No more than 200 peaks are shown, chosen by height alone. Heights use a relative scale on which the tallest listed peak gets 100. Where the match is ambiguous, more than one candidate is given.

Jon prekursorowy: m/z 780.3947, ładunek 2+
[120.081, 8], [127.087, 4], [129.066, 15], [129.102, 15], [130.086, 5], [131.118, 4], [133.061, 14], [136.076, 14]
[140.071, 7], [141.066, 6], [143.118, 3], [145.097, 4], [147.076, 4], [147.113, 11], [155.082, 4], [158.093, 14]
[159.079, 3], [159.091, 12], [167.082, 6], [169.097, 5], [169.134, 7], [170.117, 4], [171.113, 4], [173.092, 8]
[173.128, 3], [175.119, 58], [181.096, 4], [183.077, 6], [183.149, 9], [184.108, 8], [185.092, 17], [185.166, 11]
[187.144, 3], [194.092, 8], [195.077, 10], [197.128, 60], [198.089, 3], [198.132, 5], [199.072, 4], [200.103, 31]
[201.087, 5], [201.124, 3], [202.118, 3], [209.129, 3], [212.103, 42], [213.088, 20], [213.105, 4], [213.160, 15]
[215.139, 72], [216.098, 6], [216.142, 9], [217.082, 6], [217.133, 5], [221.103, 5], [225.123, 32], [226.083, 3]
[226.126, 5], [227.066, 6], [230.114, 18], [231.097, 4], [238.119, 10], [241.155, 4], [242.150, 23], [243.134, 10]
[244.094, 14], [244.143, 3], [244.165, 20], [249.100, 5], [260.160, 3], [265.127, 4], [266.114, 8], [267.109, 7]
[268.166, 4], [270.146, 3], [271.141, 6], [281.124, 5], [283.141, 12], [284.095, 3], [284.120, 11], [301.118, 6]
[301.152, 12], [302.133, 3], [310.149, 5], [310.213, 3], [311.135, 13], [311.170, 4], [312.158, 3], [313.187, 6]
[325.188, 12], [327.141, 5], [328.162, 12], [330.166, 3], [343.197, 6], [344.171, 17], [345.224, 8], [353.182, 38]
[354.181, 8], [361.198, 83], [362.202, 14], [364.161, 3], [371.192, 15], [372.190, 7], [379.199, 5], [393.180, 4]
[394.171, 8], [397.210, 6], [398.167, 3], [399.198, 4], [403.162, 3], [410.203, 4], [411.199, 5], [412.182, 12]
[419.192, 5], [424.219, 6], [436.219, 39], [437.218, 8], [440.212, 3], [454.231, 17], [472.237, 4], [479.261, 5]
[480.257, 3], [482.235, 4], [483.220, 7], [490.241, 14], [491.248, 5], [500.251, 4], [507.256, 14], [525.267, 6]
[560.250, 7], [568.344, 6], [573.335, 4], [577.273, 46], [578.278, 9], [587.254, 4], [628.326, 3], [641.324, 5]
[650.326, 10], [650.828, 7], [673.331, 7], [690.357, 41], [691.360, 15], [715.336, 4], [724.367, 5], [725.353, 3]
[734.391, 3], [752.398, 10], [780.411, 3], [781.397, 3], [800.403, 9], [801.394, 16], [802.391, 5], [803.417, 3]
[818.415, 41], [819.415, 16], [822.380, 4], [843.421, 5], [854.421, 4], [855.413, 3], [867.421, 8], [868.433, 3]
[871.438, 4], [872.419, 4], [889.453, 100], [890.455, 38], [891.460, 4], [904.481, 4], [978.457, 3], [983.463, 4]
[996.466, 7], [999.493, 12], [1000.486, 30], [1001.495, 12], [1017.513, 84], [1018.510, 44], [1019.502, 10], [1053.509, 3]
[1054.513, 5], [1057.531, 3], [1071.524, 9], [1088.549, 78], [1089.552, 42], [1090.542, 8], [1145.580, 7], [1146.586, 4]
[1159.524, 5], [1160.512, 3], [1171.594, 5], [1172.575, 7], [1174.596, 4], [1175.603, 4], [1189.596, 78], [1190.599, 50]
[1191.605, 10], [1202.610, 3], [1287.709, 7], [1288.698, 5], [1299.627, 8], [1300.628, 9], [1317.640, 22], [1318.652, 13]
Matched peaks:
- y1, 175.12
- y2, 361.20
- y3, 490.24
- y4, 577.27
- y5, 690.36
- y6, 818.42
- y7, 889.45
- y8, 1017.51
- y9, 1088.55
- y10, 1189.60
- b2, 243.13
- b3, 371.19
- b4, 472.24
- y1-NH3, 158.09
- y2-NH3, 344.17
- y4-NH3, 560.25
- y5-NH3, 673.33
- y6-H2O, 800.40
- y6-NH3, 801.39
- y7-H2O, 871.44
- y7-NH3, 872.42
- y8-H2O, 999.49
- y8-NH3, 1000.49
- y8-H2O++, 500.25
- y9-NH3, 1071.52
- y10-H2O, 1171.59
- y10-NH3, 1172.58
- y11-NH3, 1300.63
- y11-H2O++, 650.33
- b2-H2O, 225.12
- b3-H2O, 353.18
- b4-H2O, 454.23
- b5-H2O, 525.27
- b7-H2O, 724.37
- b7-NH3, 725.35
- a2, 215.14
- a3, 343.20
- internal-TA-CO, 145.10
- internal-TA-H2O, 155.08
- internal-TA, 173.09
- internal-LS-CO, 173.13
- internal-SE-H2O, 199.07
- internal-AQ, 200.10
- internal-LS, 201.12
- internal-QT-CO, 202.12
- internal-QT-H2O, 212.10
- internal-SE, 217.08
- internal-QT, 230.11
- internal-LQ, 242.15
- internal-AQA, 271.14
- internal-QTA-H2O, 283.14
- internal-QTA, 301.15
- internal-LSE-H2O, 312.16
- internal-AQL, 313.19
- internal-QAQ, 328.16
- internal-LSE, 330.17
- internal-TAQA, 372.19
- internal-AQAQ, 399.20
- internal-SEW, 403.16
- imm. W, 159.09
- internal-QT-H2O iso1, 213.11
- a2 iso1, 216.14
- b2-H2O iso1, 226.13
- y2 iso1, 362.20
- y3 iso1, 491.25
- y4 iso1, 578.28
- y11-H2O++ iso1, 650.83
- y5 iso1, 691.36
- y6-NH3 iso1, 802.39
- y6 iso1, 819.42
- y7 iso1, 890.46
- y7 iso2, 891.46
- y8-NH3 iso1, 1001.50
- y8 iso1, 1018.51
- y9 iso1, 1089.55
- y10 iso1, 1190.60
- y10 iso2, 1191.61
ID: ELQTAQAQLSEWR
Confidence in the match: very strong, 99%
PTMs: none
Monoisotopic mass: 1558.7740 Da
Mass error: +0.6 ppm
Intensity explained: 63%
Cleavages seen: 11 of 12

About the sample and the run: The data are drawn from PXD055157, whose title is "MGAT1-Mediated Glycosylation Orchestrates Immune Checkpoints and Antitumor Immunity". The material is from Homo sapiens. Peptides were produced with trypsin as the protease. Acquisition details: instrument Q Exactive Plus, fragmentation HCD.